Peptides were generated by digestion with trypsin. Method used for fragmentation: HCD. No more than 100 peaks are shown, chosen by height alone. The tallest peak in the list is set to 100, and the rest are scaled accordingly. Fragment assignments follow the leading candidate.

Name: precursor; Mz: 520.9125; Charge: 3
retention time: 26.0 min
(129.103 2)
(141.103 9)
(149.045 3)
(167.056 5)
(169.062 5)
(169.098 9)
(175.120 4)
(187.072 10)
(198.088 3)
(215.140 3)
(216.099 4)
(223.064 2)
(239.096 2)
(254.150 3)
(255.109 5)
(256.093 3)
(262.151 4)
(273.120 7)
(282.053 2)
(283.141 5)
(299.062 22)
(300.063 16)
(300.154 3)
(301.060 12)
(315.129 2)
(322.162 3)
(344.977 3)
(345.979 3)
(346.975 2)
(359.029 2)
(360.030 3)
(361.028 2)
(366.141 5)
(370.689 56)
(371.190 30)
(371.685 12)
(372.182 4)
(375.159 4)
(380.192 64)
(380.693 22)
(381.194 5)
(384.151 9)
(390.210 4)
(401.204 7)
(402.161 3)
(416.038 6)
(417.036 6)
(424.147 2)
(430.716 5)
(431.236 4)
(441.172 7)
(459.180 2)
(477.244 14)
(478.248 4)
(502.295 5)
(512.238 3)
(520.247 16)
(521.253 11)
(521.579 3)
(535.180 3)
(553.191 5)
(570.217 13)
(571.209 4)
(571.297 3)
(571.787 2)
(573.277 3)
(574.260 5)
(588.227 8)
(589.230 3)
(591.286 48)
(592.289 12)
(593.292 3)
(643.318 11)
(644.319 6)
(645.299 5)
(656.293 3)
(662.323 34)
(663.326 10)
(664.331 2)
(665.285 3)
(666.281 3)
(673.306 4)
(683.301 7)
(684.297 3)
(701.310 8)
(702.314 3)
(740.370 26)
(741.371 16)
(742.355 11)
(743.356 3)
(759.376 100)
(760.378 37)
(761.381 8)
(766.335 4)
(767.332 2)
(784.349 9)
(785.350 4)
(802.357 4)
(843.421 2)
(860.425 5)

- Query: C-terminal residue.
  It is arginine (R).

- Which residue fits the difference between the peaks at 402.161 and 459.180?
  The spacing comes out at 57.019. That corresponds to glycine (G), residue mass 57.021.

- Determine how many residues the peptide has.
  15 amino acid residues.

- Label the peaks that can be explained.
  y1+ +R = 175.120 | y2+ +S = 262.151 | y3+ +Q = 390.210 | y4+ +S = 477.244 | y5+ +N = 591.286 | y6+ +A = 662.323 | y7+ +P = 759.376 | y7++ = 380.192 | y8+ +T = 860.425 | y8++ = 430.716 | b2+ +EG = 187.072 | b4+ +SQ = 402.161 | b5+ +G = 459.180 | b6+ +E = 588.227 | b7+ +L = 701.310 | b8+ +T = 802.357 | y5-H2O+ = 573.277 | y5-NH3+ = 574.260 | y6-NH3+ = 645.299 | y7-NH3+ = 742.355 | b2-H2O+ = 169.062 | b3-H2O+ = 256.093 | b4-H2O+ = 384.151 | b5-H2O+ = 441.172 | b6-H2O+ = 570.217 | b7-H2O+ = 683.301 | b8-H2O+ = 784.349 | internal-PA-CO = 141.103 | internal-PA = 169.098 | internal-SQ-H2O = 198.088 | internal-LT = 215.140 | internal-SQ = 216.099 | internal-GSQ-H2O = 255.109 | internal-GSQ = 273.120 | internal-PAN = 283.141 | internal-GEL = 300.154 | internal-QGE = 315.129 | internal-GELT = 401.204 | y7++ 13C = 380.693 | y7++ 13C2 = 381.194 | y4+ 13C = 478.248 | b6+ 13C = 589.230 | y5+ 13C = 592.289 | y5+ 13C2 = 593.292 | y6+ 13C = 663.326 | y6+ 13C2 = 664.331 | b7+ 13C = 702.314 | y7-NH3+ 13C = 743.356 | y7+ 13C = 760.378 | y7+ 13C2 = 761.381 | b8-H2O+ 13C = 785.350

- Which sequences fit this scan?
  EGSQGELTPANSQSR (0.99)

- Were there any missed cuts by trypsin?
  There are none.